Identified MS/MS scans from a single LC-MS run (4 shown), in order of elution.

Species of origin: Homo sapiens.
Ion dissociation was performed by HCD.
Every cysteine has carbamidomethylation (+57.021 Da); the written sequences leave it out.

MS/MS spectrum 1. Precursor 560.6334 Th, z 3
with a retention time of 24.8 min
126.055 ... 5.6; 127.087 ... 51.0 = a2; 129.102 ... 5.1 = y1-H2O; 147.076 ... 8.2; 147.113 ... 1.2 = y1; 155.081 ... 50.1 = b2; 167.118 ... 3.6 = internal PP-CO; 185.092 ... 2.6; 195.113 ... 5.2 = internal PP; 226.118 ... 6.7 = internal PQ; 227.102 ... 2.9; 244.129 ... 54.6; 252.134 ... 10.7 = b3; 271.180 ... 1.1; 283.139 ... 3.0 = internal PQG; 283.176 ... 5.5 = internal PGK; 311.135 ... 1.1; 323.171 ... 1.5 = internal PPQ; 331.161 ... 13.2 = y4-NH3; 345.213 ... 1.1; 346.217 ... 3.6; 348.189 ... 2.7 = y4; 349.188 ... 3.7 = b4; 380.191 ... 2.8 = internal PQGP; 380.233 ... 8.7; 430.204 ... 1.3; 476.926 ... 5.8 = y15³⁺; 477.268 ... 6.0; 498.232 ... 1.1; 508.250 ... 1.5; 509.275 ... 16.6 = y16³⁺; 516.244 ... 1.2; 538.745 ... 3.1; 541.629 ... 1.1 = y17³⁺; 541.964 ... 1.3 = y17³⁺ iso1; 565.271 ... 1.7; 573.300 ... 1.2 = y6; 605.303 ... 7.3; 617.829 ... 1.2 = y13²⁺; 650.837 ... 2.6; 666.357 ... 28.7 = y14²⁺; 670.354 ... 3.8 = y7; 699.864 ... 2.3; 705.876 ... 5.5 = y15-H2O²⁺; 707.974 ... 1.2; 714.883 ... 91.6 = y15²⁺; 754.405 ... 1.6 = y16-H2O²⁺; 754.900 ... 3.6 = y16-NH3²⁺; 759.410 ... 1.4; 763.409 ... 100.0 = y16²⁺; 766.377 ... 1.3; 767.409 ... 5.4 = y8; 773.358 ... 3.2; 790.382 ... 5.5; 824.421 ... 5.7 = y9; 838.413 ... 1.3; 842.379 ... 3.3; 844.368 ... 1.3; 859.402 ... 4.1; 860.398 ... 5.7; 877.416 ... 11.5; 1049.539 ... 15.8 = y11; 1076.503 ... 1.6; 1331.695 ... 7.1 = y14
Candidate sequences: {"GPPPPGKPQGPPPQGGSK": 0.99}
PTMs: none; Matched intensity: 74%

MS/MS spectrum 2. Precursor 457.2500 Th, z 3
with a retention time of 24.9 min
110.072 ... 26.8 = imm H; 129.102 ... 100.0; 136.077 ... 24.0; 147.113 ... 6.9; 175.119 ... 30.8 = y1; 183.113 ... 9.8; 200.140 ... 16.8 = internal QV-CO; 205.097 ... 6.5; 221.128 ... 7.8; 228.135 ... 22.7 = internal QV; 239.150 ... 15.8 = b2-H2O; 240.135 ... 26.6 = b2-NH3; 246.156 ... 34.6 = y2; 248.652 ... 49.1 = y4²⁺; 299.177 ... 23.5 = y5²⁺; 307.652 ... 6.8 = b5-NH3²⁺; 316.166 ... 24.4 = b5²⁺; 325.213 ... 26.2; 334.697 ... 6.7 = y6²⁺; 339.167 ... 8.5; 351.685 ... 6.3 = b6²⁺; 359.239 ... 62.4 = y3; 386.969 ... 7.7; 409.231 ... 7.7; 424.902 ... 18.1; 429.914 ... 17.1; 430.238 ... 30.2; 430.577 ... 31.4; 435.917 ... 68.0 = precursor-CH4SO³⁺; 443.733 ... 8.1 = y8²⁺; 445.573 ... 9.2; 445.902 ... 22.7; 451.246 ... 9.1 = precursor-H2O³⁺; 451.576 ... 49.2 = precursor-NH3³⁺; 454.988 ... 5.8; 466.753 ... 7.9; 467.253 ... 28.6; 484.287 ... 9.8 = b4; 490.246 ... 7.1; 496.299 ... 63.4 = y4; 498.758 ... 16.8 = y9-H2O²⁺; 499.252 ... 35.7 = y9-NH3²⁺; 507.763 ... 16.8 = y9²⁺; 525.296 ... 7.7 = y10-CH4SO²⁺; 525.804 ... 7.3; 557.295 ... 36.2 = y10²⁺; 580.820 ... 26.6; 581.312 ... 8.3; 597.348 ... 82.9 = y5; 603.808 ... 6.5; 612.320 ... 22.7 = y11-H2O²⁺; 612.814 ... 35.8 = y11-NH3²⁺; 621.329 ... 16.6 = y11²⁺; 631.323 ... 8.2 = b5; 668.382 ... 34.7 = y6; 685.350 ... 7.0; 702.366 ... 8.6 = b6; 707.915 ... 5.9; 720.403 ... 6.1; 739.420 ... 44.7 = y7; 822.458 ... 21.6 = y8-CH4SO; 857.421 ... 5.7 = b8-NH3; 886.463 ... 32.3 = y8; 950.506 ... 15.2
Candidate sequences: {"KQVQM(+15.99)AATHIAR": 0.99}
PTMs: oxidation on M5; Matched intensity: 68%

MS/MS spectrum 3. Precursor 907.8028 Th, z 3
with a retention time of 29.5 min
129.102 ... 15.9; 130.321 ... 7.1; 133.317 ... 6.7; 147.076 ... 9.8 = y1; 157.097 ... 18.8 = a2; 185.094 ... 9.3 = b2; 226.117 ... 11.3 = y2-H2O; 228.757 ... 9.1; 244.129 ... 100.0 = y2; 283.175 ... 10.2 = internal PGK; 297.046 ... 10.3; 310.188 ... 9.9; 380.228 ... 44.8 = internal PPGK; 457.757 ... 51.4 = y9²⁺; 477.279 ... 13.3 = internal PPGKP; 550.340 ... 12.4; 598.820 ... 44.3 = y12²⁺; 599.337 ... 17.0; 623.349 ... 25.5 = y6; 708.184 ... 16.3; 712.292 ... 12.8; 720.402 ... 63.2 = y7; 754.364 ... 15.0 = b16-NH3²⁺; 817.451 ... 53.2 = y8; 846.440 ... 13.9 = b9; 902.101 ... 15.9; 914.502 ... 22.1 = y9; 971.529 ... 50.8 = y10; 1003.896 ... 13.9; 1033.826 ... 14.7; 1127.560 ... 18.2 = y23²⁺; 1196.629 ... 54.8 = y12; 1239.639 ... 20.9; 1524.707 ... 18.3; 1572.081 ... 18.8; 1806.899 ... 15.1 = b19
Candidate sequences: {"SPPGKPQGPPPQGGNQPQGPPPPPGKPQ isolated at M+1": 0.90}
PTMs: none; Matched intensity: 75%

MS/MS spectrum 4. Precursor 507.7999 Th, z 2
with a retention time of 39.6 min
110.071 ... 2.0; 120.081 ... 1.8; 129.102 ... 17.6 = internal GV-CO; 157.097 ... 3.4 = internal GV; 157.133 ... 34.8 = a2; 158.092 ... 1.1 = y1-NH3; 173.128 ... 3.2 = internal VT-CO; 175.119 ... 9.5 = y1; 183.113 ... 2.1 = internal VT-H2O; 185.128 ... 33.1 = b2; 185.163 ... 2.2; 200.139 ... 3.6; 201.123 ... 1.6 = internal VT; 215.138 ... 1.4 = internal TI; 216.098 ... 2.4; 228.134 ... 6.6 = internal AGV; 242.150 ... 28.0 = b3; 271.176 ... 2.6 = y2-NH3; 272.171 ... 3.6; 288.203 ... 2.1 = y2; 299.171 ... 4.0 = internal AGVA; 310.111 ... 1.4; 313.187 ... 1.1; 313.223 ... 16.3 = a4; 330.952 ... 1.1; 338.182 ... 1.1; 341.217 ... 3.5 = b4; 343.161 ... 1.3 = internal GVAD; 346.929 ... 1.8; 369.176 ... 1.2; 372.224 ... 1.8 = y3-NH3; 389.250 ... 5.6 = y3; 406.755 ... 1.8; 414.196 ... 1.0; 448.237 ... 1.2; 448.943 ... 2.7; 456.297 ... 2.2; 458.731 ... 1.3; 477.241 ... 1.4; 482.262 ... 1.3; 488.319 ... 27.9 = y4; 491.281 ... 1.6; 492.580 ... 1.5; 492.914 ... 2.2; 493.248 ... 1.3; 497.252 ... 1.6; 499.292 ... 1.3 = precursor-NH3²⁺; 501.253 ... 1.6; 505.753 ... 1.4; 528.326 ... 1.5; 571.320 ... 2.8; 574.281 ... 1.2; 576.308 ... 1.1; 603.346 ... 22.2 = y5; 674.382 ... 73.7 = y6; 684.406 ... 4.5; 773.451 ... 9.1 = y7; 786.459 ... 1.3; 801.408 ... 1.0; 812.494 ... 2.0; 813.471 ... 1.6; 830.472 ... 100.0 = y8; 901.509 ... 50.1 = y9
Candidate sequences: {"IAGVADVTIR": 0.99}
PTMs: none; Matched intensity: 88%